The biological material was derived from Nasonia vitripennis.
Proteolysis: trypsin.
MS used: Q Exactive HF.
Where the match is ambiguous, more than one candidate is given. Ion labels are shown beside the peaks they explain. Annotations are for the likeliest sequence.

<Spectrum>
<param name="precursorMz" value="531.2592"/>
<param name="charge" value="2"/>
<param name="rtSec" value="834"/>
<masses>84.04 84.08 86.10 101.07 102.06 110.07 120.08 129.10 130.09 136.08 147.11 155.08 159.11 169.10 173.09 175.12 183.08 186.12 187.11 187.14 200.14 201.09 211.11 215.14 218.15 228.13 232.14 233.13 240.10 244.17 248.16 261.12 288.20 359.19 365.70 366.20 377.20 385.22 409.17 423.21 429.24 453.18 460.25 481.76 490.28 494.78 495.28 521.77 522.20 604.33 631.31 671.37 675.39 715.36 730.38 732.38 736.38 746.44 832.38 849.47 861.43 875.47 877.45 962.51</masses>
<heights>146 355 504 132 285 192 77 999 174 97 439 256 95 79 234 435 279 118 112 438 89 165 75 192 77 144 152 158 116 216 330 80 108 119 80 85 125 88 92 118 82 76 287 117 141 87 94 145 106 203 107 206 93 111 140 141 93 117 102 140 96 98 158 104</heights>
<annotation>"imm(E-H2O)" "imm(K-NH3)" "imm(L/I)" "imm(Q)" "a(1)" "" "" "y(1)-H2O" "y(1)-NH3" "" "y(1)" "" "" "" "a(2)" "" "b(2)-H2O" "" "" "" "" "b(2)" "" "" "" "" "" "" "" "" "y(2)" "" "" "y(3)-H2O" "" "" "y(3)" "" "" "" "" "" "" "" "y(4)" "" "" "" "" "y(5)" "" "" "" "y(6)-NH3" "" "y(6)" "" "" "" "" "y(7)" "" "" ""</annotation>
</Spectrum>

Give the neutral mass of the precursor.
Evaluating 2 × (m/z − 1.00728) gives 1060.504 Da.

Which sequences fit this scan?
EAEQNLETK (99%)